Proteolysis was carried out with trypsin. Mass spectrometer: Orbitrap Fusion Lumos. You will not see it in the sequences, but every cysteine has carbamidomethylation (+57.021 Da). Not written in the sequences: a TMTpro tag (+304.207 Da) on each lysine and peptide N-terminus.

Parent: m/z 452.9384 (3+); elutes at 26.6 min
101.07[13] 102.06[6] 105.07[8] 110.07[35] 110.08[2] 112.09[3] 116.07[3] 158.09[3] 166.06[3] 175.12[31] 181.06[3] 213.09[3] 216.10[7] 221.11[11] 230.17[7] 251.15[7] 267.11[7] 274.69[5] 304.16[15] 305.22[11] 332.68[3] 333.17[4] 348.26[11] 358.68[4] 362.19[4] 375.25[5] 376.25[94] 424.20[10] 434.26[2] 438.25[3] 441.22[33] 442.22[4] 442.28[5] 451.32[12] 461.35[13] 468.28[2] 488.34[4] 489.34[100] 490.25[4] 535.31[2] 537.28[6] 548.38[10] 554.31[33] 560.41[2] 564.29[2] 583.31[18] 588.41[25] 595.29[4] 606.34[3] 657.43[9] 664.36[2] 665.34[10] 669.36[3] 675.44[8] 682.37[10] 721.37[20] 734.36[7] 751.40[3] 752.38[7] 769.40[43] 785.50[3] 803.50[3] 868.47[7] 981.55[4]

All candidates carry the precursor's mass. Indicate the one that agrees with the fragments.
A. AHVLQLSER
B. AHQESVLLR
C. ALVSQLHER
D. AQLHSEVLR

Option: C; peptide: ALVSQLHER.

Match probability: 99%
Peaks accounted for: 489.34 -> b2; 376.25 -> b1; 769.40 -> y6; 110.07 -> imm(H); 554.31 -> y4; 441.22 -> y3; 175.12 -> y1; 588.41 -> b3; 304.16 -> y2; 461.35 -> a2; 101.07 -> imm(Q); 221.11 -> y3^2; 305.22 -> tag ion; 348.26 -> a1; 424.20 -> y3-NH3; 665.34 -> y5-NH3; 682.37 -> y5; 657.43 -> b4-H2O; 675.44 -> b4; 216.10 -> internal SQ; 868.47 -> y7; 752.38 -> y6-NH3; 251.15 -> internal LH; 267.11 -> internal HE; 537.28 -> y4-NH3; 102.06 -> imm(E); 981.55 -> y8; 333.17 -> y5-NH3^2; 332.68 -> y5-H2O^2; 803.50 -> b5; 158.09 -> y1-NH3; 112.09 -> imm(R-NH3); 560.41 -> a3; 664.36 -> y5-H2O